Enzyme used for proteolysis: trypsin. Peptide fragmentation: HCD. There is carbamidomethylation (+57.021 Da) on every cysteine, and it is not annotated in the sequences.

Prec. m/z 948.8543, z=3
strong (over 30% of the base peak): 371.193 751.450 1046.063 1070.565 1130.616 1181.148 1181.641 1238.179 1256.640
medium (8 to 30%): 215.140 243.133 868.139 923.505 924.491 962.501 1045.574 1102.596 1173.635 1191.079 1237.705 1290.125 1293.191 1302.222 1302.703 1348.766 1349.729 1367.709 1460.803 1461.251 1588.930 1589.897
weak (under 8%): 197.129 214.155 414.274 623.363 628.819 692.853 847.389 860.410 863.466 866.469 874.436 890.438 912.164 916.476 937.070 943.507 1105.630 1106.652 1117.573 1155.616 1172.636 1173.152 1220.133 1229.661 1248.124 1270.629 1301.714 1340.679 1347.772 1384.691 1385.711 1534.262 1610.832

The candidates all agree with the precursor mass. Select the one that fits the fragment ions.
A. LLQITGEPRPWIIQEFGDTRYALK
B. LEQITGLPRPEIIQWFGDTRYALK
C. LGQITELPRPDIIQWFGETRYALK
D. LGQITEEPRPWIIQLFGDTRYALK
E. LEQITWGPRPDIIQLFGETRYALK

(B)
Looking at matched b and y ions, we get 8 for A, 20 for B, 5 for C, 6 for D and 9 for E.

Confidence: 0.99
Peak annotations:
215.140,a2
243.133,b2
371.193,b3
628.819,y10 2+
692.853,y11 2+
751.450,y6
866.469,y7
868.139,y22 3+
923.505,y8
1045.574,y17 2+
1070.565,y9
1105.630,b10
1130.616,y19 2+
1172.636,y20-NH3 2+
1181.148,y20 2+
1181.641,y20 2+ isotope
1237.705,y21 2+
1256.640,y10
1293.191,b22 2+
1301.714,y22 2+
1347.772,b12
1349.729,b23 2+
1384.691,y11
1588.930,b14